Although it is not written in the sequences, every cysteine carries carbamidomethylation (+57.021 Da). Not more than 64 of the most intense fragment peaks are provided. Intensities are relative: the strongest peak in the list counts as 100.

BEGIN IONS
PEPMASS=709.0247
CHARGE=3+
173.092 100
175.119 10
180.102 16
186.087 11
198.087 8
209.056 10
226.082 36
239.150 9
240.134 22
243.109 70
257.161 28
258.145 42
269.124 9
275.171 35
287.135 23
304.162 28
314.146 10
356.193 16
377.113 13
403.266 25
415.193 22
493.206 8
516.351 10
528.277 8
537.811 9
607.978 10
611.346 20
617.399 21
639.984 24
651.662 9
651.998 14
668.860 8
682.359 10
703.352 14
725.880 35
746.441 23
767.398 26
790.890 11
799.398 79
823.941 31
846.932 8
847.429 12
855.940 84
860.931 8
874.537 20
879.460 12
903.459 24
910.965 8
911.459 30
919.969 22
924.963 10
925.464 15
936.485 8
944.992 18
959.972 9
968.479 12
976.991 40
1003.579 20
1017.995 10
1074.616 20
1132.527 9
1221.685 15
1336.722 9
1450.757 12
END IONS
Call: TANQLM(+15.99)NDFAEKETLKQK
Conf.: confident
Mods: oxidation on M6 | Elemental formula: C90H149N25O32S | Precursor mass error: +0.1 ppm | Matched intensity: 78% | Bonds covered: 15 of 17 | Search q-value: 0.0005 | Source protein: DNA repair protein RAD50 (RAD50, Q92878) | Residues whose order the peaks leave open: T1-A2, Q17-K18
Peak identities: 173.092 b2 | 186.087 internal-AN | 243.109 internal-NQ | 257.161 y2-H2O | 258.145 y2-NH3 | 269.124 b3-H2O | 275.171 y2 | 287.135 b3 | 314.146 internal-ANQ | 356.193 internal-NQL | 377.113 internal-M(+15.99)ND | 403.266 y3 | 415.193 b4 | 516.351 y4 | 528.277 b5 | 537.811 y9 2+ | 611.346 y10 2+ | 617.399 y5 | 651.662 y16 3+ | 651.998 y16 3+ iso1 | 668.860 y11 2+ | 703.352 p-NH3 3+ | 725.880 y12 2+ | 746.441 y6 | 767.398 y13-CH4SO 2+ | 790.890 y13-NH3 2+ | 799.398 y13 2+ | 823.941 y14-CH4SO 2+ | 846.932 y14-H2O 2+ | 847.429 y14-NH3 2+ | 855.940 y14 2+ | 874.537 y7 | 910.965 y15-H2O 2+ | 911.459 y15-NH3 2+ | 919.969 y15 2+ | 944.992 y16-CH4SO 2+ | 968.479 y16-NH3 2+ | 976.991 y16 2+ | 1003.579 y8 | 1074.616 y9 | 1221.685 y10 | 1336.722 y11 | 1450.757 y12

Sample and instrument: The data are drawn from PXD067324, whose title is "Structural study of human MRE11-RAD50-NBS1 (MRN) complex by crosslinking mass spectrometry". In terms of species, the sample is from Homo sapiens. Sample conditions: material: purified recombinant MRN complex with ATM and DNA; strain: Expi293F (expression host); treatment: BS3 crosslinking with 80 bp dsDNA, ATP and ATM; extract: in-gel trypsin digest. Peptides were produced with trypsin as the protease. These spectra were measured on Orbitrap Exploris 480. The peak lists were processed by MaxQuant, which moves fragments of known charge to their 1+ m/z.